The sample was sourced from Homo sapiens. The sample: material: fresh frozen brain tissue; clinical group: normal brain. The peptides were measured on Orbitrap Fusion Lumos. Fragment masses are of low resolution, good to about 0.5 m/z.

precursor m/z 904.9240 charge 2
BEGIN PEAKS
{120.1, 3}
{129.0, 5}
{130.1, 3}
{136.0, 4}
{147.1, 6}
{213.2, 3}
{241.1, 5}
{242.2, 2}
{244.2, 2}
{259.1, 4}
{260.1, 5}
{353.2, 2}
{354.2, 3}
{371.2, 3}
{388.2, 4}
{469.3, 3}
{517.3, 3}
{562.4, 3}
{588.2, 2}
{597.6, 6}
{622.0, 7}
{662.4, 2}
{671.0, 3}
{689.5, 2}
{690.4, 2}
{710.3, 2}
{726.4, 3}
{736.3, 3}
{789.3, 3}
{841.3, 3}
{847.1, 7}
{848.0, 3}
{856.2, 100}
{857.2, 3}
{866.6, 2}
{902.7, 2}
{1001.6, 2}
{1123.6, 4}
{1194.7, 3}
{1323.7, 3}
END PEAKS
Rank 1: KLQRGHS[Phospho]Y[Phospho]HGPQIK
Assignment confidence: 99%
Mods: phosphorylation on S7 and phosphorylation on Y8
Elemental formula: C73H119N25O25P2
Monoisotopic mass: 1807.8284 Da
Precursor error: +2.8 ppm
Protein match: Sperm-associated antigen 16 protein (SPAG16, Q8N0X2)
Measured neutral mass: 1807.833 Da
Residues whose order the peaks leave open: K1-P11
Annotated peaks:
129.0,y_1-H2O
147.1,y_1
260.1,y_2
353.2,b_3-NH3
371.2,y_3-NH3
388.2,y_3
726.4,b_12-H3PO4++
789.3,b_7-H3PO4
856.2,parent-H3PO4++
1323.7,b_11-H3PO4